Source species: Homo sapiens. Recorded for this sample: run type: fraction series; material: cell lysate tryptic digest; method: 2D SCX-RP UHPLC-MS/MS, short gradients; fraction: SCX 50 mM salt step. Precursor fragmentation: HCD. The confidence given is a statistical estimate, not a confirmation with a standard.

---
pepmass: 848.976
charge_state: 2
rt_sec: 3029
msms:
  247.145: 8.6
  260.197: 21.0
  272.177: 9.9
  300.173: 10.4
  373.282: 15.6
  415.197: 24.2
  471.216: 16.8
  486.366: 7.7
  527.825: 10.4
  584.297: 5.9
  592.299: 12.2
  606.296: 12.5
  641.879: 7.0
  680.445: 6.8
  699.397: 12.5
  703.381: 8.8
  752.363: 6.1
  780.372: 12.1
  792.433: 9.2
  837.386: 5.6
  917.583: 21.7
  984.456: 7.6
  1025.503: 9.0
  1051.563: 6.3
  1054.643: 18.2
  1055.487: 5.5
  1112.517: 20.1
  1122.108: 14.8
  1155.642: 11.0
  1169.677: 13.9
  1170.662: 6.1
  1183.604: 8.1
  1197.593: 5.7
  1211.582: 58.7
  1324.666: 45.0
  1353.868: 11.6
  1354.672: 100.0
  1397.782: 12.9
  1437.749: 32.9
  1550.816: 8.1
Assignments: y(2) +IK 260.197, y(3) +L 373.282, y(4) +I 486.366, y(9) 917.583, y(10) +H 1054.643, y(10)++ 527.825, y(11) +D 1169.677, y(12)++ +L 641.879, y(13) +D 1397.782, y(13)++ 699.397, y(14)++ +W 792.433, b(2) +LW 300.173, b(3) +D 415.197, b(6) +LDH 780.372, b(7) +G 837.386, b(8) +F 984.456, b(9) +A 1055.487, b(10) +G 1112.517, b(11) +V 1211.582, b(11)++ 606.296, b(12) +I 1324.666, b(13) +L 1437.749, a(2) 272.177
Top hit: LWDLDHGFAGVILIK
Certainty: 0.99
Formula: C82H125N19O20 | Matched intensity: 62% | Bond coverage: 13 of 14 | Protein match: F-actin-capping protein subunit beta (CAPZB, P47756) | Species: Homo sapiens | Precursor neutral mass: 1695.937 Da | Order taken from the database: I14-K15